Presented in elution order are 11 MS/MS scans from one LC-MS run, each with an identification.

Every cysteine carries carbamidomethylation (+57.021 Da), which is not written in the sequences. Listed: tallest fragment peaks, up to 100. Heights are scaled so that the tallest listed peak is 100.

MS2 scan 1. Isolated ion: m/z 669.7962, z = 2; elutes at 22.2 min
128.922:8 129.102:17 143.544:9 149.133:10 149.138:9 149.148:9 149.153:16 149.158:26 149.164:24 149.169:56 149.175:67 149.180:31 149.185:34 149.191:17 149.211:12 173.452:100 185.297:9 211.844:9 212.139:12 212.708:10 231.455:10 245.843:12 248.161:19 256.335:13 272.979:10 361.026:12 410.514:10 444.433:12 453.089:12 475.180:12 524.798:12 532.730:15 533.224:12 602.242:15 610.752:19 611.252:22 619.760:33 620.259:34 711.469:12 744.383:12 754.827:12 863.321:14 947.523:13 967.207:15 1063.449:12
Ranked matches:
* KM(ox)NEDDNEVTK (0.90)
Elemental formula: C52H87N15O24S
Mass error: +0.7 ppm
Neutral mass: 1337.578 Da
Fragment ions: y_2+ 248.161 | y_1-H2O+ 129.102 | b_7+ 863.321 | y_9+ 1063.449 | b_2-CH4SO+ 212.139

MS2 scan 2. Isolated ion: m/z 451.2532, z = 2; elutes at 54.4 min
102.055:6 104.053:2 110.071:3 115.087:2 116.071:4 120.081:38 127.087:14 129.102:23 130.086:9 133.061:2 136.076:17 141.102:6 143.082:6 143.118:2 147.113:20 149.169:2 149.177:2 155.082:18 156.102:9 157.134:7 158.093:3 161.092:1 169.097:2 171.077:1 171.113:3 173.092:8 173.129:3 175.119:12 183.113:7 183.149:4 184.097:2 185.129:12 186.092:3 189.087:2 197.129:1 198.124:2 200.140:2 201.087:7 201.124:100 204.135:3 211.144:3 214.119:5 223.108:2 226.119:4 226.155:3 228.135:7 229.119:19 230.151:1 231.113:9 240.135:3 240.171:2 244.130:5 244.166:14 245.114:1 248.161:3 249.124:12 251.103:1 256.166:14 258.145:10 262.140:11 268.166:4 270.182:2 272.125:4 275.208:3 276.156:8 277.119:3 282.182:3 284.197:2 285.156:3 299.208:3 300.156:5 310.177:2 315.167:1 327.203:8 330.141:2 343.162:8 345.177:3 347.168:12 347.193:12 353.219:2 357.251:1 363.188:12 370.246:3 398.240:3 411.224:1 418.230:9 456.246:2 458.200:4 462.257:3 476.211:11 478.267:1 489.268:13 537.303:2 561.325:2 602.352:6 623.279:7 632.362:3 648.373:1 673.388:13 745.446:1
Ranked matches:
* DIALAAAEK (0.99)
Elemental formula: C39H68N10O14
Mass error: +0.2 ppm
Neutral mass: 900.492 Da
Fragment ions: a_2+ 201.124 | y_1-H2O+ 129.102 | y_1+ 147.113 | b_2+ 229.119 | int(ALA) 256.166 | y_7+ 673.388 | y_5+ 489.268 | y_3+ 347.193 | y_2-H2O+ 258.145 | y_4+ 418.230 | y_1-NH3+ 130.086 | int(AAAE) 343.162 | int(ALAA) 327.203 | y_2+ 276.156 | imm E 102.055 | y_6+ 602.352 | int(AAA) 214.119 | b_3+ 300.156 | int(AAE) 272.125 | b_6-H2O+ 537.303

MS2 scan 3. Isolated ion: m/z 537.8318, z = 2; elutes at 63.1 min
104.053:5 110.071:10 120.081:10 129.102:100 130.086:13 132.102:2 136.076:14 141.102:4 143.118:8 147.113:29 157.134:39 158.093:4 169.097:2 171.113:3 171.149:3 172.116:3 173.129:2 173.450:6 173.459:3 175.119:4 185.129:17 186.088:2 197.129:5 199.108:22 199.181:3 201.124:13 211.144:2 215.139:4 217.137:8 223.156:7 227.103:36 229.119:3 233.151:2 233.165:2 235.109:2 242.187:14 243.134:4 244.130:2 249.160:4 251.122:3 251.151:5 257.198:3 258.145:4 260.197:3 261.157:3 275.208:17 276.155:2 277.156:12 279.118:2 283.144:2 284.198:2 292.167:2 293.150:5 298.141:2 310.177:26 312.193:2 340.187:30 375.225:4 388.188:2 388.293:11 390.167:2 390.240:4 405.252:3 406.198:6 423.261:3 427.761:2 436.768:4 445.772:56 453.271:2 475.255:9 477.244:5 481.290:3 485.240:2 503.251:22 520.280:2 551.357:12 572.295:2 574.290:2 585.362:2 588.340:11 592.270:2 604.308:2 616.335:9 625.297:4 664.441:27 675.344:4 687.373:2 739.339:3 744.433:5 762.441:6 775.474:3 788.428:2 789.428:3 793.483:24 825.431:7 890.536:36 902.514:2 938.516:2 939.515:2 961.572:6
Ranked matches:
* IAPELYLKK (0.99)
Elemental formula: C52H87N11O13
Mass error: +0.5 ppm
Neutral mass: 1073.649 Da
Fragment ions: y_1-H2O+ 129.102 | y_7++ 445.772 | a_2+ 157.134 | y_7+ 890.536 | int(PEL) 340.187 | y_1+ 147.113 | y_5+ 664.441 | y_6+ 793.483 | int(PELY) 503.251 | b_2+ 185.129 | y_2+ 275.208 | imm Y 136.076 | y_1-NH3+ 130.086 | y_4+ 551.357 | y_3+ 388.293 | int(PELYL) 616.335 | int(ELY) 406.198 | y_8+ 961.572 | int(PELYLK) 744.433 | y_7-H2O++ 436.768 | int(LYL) 390.240 | y_8++ 481.290 | y_2-H2O+ 257.198 | y_6-H2O+ 775.474 | int(YLK) 405.252 | int(APE) 298.141 | int(ELY-H2O) 388.188 | b_6+ 687.373

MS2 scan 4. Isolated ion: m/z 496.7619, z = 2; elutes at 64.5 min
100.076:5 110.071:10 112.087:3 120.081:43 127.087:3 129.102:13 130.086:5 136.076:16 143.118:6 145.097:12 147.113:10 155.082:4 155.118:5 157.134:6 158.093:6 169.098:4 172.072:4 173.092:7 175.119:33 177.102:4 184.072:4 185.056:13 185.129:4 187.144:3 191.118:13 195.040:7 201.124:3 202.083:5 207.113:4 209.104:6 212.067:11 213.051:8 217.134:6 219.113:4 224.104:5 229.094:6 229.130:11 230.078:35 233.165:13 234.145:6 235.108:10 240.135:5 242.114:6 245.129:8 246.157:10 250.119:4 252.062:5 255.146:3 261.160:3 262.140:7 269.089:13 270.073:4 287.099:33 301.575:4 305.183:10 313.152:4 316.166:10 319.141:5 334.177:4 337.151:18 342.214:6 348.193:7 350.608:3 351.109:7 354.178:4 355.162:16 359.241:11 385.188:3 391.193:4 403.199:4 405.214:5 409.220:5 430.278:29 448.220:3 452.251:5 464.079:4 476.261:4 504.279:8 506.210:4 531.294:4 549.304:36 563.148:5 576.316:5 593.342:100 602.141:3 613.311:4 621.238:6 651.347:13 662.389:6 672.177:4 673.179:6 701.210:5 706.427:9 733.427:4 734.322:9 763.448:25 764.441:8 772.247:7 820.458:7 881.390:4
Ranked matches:
* DNGIYAIAR (0.99)
Elemental formula: C43H69N13O14
Mass error: +0.6 ppm
Neutral mass: 991.509 Da
Fragment ions: y_5+ 593.342 | b_2+ 230.078 | y_1+ 175.119 | b_3+ 287.099 | y_4+ 430.278 | y_7+ 763.448 | imm Y 136.076 | b_3-H2O+ 269.089 | y_2-NH3+ 229.130 | y_3+ 359.241 | b_2-H2O+ 212.067 | y_2+ 246.157 | y_6+ 706.427 | b_2-NH3+ 213.051 | int(IYA) 348.193 | y_1-NH3+ 158.093 | y_3-NH3+ 342.214 | a_2+ 202.083 | y_5-NH3+ 576.316 | int(GIYA) 405.214 | int(GIY) 334.177 | b_3-NH3+ 270.073 | int(NGIY) 448.220 | imm R-NH3 112.087

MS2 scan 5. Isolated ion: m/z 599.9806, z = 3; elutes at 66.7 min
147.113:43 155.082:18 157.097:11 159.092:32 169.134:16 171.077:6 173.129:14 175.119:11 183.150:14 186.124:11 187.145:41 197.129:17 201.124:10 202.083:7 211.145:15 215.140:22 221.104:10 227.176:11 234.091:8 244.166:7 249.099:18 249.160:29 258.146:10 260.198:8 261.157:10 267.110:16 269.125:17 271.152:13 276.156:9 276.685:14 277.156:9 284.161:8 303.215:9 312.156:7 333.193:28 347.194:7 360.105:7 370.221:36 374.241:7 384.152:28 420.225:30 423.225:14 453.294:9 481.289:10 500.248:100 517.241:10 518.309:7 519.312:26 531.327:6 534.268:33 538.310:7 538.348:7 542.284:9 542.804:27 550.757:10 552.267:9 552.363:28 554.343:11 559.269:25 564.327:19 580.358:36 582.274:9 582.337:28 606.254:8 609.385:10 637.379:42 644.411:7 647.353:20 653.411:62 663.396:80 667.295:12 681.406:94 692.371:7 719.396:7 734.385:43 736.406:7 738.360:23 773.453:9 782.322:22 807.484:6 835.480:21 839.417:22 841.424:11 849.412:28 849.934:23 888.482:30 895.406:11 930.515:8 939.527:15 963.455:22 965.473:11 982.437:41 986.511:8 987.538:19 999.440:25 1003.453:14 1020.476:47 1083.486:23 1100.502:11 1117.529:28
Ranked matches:
* VGGRPLTPGNDSLNSWK (0.99)
Elemental formula: C78H124N24O25
Mass error: +1.7 ppm
Neutral mass: 1796.920 Da
Fragment ions: b_7+ 681.406 | b_7-H2O+ 663.396 | a_7+ 653.411 | y_9+ 1020.476 | y_6+ 734.385 | y_1+ 147.113 | b_4+ 370.221 | b_6+ 580.358 | y_4+ 534.268 | imm W 159.092 | y_3+ 420.225 | int(PGND) 384.152 | y_2+ 333.193 | a_6+ 552.363 | y_10+ 1117.529 | y_7+ 849.412 | y_10++ 559.269 | y_16++ 849.934 | y_8+ 963.455 | b_9+ 835.480 | y_5+ 647.353 | int(PGN) 269.125 | y_9-NH3+ 1003.453 | int(GGR) 271.152 | b_2+ 157.097 | y_16-NH3++ 841.424 | a_3+ 186.124 | y_10-NH3+ 1100.502 | y_10-NH3++ 550.757 | y_4-NH3+ 517.241 | a_9+ 807.484

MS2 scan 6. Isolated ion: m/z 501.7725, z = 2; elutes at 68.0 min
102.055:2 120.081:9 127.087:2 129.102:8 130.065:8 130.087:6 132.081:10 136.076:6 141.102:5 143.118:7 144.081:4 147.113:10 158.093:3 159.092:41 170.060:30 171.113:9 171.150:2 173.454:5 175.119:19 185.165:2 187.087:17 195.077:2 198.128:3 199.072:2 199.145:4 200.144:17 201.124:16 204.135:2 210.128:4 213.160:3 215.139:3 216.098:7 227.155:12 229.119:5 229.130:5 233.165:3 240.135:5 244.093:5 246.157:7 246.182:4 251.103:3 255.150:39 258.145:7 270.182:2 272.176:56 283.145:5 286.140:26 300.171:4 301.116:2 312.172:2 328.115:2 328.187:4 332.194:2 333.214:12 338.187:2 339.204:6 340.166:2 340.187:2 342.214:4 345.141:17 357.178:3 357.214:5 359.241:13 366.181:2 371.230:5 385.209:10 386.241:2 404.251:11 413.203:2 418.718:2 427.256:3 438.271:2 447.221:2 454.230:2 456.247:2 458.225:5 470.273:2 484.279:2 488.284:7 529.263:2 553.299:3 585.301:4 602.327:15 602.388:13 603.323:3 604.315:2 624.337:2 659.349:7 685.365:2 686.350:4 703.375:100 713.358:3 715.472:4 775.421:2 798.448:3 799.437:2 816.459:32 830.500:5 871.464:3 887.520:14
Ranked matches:
* WITNEIAR (0.99)
Elemental formula: C45H71N13O13
Mass error: +1.0 ppm
Neutral mass: 1001.530 Da
Fragment ions: y_6+ 703.375 | a_2+ 272.176 | imm W 159.092 | y_7+ 816.459 | y_1+ 175.119 | int(TNE) 345.141 | y_5+ 602.327 | y_3+ 359.241 | y_2+ 246.157 | y_4+ 488.284 | y_2-NH3+ 229.130 | int(ITNE) 458.225 | y_5-NH3+ 585.301 | y_6-NH3+ 686.350 | b_2+ 300.171 | y_3-NH3+ 342.214 | int(NEI) 357.178 | y_1-NH3+ 158.093 | y_7-H2O+ 798.448 | y_6-H2O+ 685.365 | imm E 102.055 | y_7-NH3+ 799.437 | y_4-H2O+ 470.273
Probably co-isolated: IGDIVVASVK, 2+, precursor 500.81. Ions: y_1+ 147.113 | b_2+ 171.113 | y_2+ 246.182 | b_3+ 286.140 | y_3+ 333.214 | y_4+ 404.251 | y_6+ 602.388 | y_7+ 715.472 | y_8+ 830.500 | y_9+ 887.520

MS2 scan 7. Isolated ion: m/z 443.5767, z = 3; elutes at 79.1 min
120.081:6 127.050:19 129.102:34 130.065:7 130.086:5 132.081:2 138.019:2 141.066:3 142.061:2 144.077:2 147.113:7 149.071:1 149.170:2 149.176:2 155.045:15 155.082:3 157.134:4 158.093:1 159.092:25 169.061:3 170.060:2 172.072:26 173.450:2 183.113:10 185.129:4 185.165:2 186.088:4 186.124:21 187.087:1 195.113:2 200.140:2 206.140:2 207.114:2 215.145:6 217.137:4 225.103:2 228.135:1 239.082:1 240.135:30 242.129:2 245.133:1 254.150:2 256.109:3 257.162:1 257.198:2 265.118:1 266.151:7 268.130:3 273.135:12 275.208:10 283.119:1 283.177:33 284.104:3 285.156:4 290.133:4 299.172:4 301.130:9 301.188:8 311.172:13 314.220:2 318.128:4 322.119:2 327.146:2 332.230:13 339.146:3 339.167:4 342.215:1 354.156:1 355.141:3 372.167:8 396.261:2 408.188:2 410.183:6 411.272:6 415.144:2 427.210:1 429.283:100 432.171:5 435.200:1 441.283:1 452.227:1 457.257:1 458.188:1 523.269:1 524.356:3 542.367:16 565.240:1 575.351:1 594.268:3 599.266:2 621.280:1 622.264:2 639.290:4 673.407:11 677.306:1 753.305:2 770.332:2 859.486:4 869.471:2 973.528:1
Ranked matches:
* GNLANWMIPGKK (0.99)
Elemental formula: C60H97N17O15S
Mass error: +0.9 ppm
Neutral mass: 1327.708 Da
Fragment ions: y_4+ 429.283 | y_1-H2O+ 129.102 | int(PGK) 283.177 | b_2+ 172.072 | imm W 159.092 | int(GK) 186.124 | y_5+ 542.367 | b_2-NH3+ 155.045 | y_3+ 332.230 | int(NW-CO) 273.135 | y_6+ 673.407 | y_2+ 275.208 | int(NW) 301.130 | int(ANW) 372.167 | y_1+ 147.113 | y_4-H2O+ 411.272 | y_4++ 215.145 | int(NWM) 432.171 | y_1-NH3+ 130.086 | y_7+ 859.486 | b_4-NH3+ 339.167 | int(LA-CO) 157.134 | int(LA) 185.129 | int(AN) 186.088 | int(NLA) 299.172 | b_3+ 285.156 | int(WM) 318.128 | int(MI-CO) 217.137 | int(WM-CO) 290.133 | b_6-NH3+ 639.290 | int(PG) 155.082 | b_3-NH3+ 268.130 | y_2-H2O+ 257.198 | int(IPGK) 396.261 | int(NL-CO) 200.140 | y_3-H2O+ 314.220 | a_2+ 144.077 | b_7-NH3+ 770.332 | a_3+ 257.162 | int(AN-CO) 158.093 | int(MI) 245.133 | y_8+ 973.528 | int(NL) 228.135 | b_5-H2O+ 452.227

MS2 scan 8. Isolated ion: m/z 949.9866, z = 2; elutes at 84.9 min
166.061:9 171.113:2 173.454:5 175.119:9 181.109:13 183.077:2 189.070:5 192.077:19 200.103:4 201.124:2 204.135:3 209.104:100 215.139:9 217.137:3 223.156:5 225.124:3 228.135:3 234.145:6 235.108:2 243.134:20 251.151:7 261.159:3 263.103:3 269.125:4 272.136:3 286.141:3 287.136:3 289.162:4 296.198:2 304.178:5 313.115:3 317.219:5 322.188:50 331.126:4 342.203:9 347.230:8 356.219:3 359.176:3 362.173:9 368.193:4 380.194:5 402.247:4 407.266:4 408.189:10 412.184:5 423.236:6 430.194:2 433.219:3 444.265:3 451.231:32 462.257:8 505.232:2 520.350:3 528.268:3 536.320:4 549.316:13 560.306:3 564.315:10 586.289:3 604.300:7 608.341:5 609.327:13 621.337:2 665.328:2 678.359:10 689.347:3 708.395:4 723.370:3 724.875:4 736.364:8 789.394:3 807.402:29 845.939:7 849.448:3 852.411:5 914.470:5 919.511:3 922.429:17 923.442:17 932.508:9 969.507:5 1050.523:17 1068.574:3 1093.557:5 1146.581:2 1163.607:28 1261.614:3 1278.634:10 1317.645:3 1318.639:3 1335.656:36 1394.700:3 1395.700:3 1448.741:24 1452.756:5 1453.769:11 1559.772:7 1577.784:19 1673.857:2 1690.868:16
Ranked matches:
* AHLELGDLKDEEFLNR (0.99)
Elemental formula: C83H131N23O28
Mass error: +2.8 ppm
Neutral mass: 1897.959 Da
Fragment ions: b_2+ 209.104 | b_3+ 322.188 | y_11+ 1335.656 | b_4+ 451.231 | y_6+ 807.402 | y_9+ 1163.607 | y_12+ 1448.741 | int(LE) 243.134 | y_13+ 1577.784 | y_8+ 1050.523 | y_7+ 922.429 | y_14+ 1690.868 | a_2+ 181.109 | y_4+ 549.316 | b_5+ 564.315 | y_10+ 1278.634 | y_5+ 678.359 | y_1+ 175.119 | int(LE-CO) 215.139 | b_7+ 736.364 | int(HL) 251.151 | y_14++ 845.939 | y_13-H2O+ 1559.772 | a_4+ 423.236 | b_3-H2O+ 304.178 | y_15++ 914.470 | int(HL-CO) 223.156 | int(HLE) 380.194 | y_12++ 724.875 | y_3+ 402.247 | a_5+ 536.320 | y_2+ 289.162 | y_11-NH3+ 1318.639 | y_13++ 789.394 | y_2-NH3+ 272.136 | b_8+ 849.448 | int(LGD) 286.141 | y_11-H2O+ 1317.645 | int(LEL) 356.219 | int(LN) 228.135 | b_4-H2O+ 433.219 | int(FL) 261.159 | y_10-NH3+ 1261.614 | int(LE-H2O) 225.124 | int(LG) 171.113 | b_6+ 621.337 | y_9-NH3+ 1146.581

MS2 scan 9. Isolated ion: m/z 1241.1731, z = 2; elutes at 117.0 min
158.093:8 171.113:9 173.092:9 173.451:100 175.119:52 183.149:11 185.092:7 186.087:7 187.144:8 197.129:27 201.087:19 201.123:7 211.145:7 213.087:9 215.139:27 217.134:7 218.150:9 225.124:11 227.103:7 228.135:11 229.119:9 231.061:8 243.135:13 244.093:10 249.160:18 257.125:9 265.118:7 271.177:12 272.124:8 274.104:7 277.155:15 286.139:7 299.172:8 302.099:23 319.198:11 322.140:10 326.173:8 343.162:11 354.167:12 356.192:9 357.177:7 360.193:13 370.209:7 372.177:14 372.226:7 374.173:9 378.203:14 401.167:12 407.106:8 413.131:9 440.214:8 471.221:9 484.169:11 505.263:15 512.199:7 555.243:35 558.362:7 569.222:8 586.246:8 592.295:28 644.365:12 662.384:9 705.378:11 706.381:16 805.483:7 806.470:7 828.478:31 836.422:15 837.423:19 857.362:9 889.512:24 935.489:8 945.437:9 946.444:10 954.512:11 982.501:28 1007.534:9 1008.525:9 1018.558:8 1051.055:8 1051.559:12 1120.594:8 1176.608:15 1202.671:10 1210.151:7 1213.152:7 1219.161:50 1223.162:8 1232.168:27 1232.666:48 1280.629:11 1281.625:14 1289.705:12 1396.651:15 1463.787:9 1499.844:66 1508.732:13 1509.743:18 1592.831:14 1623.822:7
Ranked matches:
* LYTYGVERPLSAIENLTATTLR (0.90)
Elemental formula: C111H181N29O35
Mass error: +1.7 ppm
Neutral mass: 2480.332 Da
Fragment ions: y_14+ 1499.844 | y_1+ 175.119 | p-NH3++ 1232.666 | y_15++ 828.478 | b_8+ 982.501 | p-H2O++ 1232.168 | y_8+ 889.512 | a_2+ 249.160 | b_2+ 277.155 | b_3+ 378.203 | b_14+ 1592.831 | b_3-H2O+ 360.193 | y_2-NH3+ 271.177 | y_12+ 1289.705 | a_8+ 954.512 | y_11+ 1202.671 | int(TYG) 322.140 | b_13+ 1463.787 | y_6+ 662.384 | y_9+ 1018.558 | y_1-NH3+ 158.093 | y_3-NH3+ 372.226 | int(IEN) 357.177 | int(GVE) 286.139

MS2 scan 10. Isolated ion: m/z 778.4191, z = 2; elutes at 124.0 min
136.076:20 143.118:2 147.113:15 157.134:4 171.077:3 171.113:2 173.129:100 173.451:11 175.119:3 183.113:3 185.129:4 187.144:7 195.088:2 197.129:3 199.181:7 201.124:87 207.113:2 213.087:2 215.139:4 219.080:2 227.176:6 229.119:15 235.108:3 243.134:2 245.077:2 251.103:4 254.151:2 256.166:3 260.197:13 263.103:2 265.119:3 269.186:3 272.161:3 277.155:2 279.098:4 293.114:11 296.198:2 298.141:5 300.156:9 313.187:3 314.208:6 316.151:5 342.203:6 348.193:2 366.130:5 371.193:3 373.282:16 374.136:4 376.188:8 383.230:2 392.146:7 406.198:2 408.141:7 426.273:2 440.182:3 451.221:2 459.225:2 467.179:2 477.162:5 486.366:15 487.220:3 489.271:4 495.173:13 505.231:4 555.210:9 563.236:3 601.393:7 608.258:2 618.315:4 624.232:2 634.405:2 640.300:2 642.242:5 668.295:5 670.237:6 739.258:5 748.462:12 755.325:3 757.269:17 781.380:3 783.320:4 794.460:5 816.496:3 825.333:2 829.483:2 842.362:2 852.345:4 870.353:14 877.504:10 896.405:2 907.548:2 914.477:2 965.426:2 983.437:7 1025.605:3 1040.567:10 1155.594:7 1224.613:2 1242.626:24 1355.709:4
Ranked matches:
* SLISDYEFDILLK (0.99)
Elemental formula: C73H114N14O23
Mass error: +3.5 ppm
Neutral mass: 1554.824 Da
Fragment ions: a_2+ 173.129 | b_2+ 201.124 | y_10+ 1242.626 | imm Y 136.076 | y_3+ 373.282 | int(DI) 229.119 | y_1+ 147.113 | y_4+ 486.366 | y_2+ 260.197 | int(SDYE) 495.173 | y_6+ 748.462 | int(YE) 293.114 | y_7+ 877.504 | y_8+ 1040.567 | int(DYEF) 555.210 | int(FDI) 376.188 | int(EFD) 392.146 | y_9+ 1155.594 | int(LI-CO) 199.181 | y_5+ 601.393 | int(DYE) 408.141 | int(DIL) 342.203 | b_3+ 314.208 | int(LI) 227.176 | int(ISD) 316.151 | int(SDY) 366.130 | int(ISD-H2O) 298.141 | int(EFDI) 505.231 | int(EFD-H2O) 374.136 | y_11+ 1355.709 | int(DY-CO) 251.103 | int(FDIL) 489.271 | int(DY) 279.098 | int(FD-CO) 235.108 | int(YE-CO) 265.119 | b_2-H2O+ 183.113 | int(YEF) 440.182 | b_3-H2O+ 296.198 | b_4-H2O+ 383.230 | y_10-H2O+ 1224.613 | int(FD) 263.103

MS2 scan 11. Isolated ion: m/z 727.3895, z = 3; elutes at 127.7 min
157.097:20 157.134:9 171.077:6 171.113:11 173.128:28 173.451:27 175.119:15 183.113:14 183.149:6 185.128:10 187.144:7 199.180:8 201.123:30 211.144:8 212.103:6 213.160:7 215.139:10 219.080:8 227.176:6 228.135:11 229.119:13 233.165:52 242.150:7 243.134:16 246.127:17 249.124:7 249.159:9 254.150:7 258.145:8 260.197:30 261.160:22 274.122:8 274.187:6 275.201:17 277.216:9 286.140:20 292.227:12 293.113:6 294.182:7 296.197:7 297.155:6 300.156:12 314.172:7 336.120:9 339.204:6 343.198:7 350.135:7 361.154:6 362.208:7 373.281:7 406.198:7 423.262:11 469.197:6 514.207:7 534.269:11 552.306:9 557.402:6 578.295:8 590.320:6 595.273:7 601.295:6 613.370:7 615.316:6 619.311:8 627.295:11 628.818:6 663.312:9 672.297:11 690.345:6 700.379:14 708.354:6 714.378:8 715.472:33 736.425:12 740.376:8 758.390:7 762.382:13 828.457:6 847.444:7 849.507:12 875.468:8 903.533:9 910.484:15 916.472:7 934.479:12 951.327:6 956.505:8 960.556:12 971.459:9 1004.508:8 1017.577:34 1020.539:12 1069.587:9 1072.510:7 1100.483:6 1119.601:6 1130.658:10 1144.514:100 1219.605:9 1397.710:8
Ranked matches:
* GVEYGLASLCIGGGMGTALILK (0.99)
Elemental formula: C96H162N24O29S2
Mass error: +3.9 ppm
Neutral mass: 2179.147 Da
Fragment ions: y_11+ 1017.577 | y_7+ 715.472 | y_2+ 260.197 | b_2+ 157.097 | b_3+ 286.140 | y_10+ 960.556 | y_12+ 1130.658 | y_9+ 903.533 | a_3+ 258.145 | b_6+ 619.311 | y_3+ 373.281 | y_3++ 187.144 | y_5+ 557.402 | b_6-H2O+ 601.295 | b_7+ 690.345
Probably co-isolated: IFTPSSREDWLLALEYIK, 3+, precursor 727.72. Ions: b_2+ 261.160 | b_3+ 362.208 | y_3+ 423.262 | y_4+ 552.306 | y_6+ 736.425 | y_7+ 849.507

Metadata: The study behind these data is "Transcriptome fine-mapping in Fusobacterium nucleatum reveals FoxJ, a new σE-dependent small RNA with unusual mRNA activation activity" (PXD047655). The sample comes from Fusobacterium nucleatum subsp. nucleatum ATCC 23726. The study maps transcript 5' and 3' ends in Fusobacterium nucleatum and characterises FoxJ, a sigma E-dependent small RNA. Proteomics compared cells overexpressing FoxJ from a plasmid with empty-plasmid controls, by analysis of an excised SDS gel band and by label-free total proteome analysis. The protein sample was treated with trypsin for digestion. Acquisition: HCD on Orbitrap Fusion.